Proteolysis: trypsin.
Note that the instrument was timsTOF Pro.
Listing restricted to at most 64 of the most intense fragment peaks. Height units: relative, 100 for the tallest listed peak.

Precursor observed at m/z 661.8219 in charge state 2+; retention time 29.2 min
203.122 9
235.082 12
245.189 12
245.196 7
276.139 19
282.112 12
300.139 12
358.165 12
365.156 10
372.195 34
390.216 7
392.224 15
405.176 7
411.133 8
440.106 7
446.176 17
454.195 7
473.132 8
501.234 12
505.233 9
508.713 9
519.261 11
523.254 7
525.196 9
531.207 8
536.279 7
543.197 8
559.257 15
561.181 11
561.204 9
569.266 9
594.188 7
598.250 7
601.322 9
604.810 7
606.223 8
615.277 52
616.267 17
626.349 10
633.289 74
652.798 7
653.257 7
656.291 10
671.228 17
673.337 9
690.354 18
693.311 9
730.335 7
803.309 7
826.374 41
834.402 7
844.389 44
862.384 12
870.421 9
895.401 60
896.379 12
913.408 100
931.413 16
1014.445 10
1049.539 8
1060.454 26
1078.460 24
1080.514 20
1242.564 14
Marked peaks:
  245.189 y2 +LL
  392.224 y3 +M(ox)
  690.354 y6 +PNS
  276.139 b2 +QF
  633.289 b5 +LED
  730.335 b6 +P
  844.389 b7 +N
  931.413 b8 +S
  1078.460 b9 +M(ox)
  673.337 y6-NH3
  870.421 y8-CH4SO
  372.195 b3-NH3
  501.234 b4-NH3
  615.277 b5-H2O
  616.267 b5-NH3
  826.374 b7-H2O
  913.408 b8-H2O
  1060.454 b9-H2O
  358.165 internal-LED
  446.176 internal-PNSM(ox)
  505.233 internal-FLED
  559.257 internal-PNSM(ox)L
Best candidate: QFLEDPNSM(ox)LL
Confidence in the match: 0.99
Mods: oxidation on M9
Formula: C58H91N13O20S
Backbone bonds with an ion: 6 of 10
Neutral mass: 1321.629 Da
Residues whose order the peaks leave open: Q1-F2, L3-D5